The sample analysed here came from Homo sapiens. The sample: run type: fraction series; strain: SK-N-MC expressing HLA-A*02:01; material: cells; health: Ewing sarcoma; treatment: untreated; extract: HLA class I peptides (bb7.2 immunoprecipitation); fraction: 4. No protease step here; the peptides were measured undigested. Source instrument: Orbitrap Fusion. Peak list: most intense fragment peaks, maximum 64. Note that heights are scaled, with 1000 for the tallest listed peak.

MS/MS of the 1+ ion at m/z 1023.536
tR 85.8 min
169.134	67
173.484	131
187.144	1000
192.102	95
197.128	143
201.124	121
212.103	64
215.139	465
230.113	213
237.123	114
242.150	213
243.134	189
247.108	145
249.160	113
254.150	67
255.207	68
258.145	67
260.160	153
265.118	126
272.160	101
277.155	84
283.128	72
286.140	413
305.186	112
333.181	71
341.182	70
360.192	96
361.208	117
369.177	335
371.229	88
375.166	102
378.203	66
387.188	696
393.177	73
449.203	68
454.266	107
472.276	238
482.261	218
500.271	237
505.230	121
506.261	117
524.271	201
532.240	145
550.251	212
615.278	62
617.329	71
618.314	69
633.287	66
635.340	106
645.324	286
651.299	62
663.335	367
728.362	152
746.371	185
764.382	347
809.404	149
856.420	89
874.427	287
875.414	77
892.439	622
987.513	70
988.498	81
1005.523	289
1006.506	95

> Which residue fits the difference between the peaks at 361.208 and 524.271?
The peaks are 163.063 apart, matching tyrosine (Y) with residue mass 163.063.

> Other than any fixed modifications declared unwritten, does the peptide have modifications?
Nope.

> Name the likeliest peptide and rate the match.
TLGDIYTQL, almost certain, 99%

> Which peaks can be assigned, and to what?
a2 (187.144), internal TQ-H2O (212.103), b2 (215.139), internal TQ (230.113), internal YT-CO (237.123), y2-H2O (242.150), internal YT-H2O (247.108), internal IY-CO (249.160), y2 (260.160), internal YT (265.118), b3 (272.160), internal IY (277.155), internal LGD (286.140), internal IYT-H2O (360.192), y3 (361.208), b4-H2O (369.177), internal YTQ-H2O (375.166), internal IYT (378.203), b4 (387.188), internal YTQ (393.177), internal GDIY (449.203), a5 (472.276), b5-H2O (482.261), b5 (500.271), y4-H2O (506.261), y4 (524.271), a6 (635.340), b6-H2O (645.324), b6 (663.335), b7-H2O (746.371), b7 (764.382), y7 (809.404), b8-H2O (874.427), b8-NH3 (875.414), b8 (892.439), precursor-H2O (1005.523), precursor-NH3 (1006.506)

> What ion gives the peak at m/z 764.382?
The ion observed at m/z 764.382 is b7. It represents the first 7 residues (TLGDIYT), charge 1+.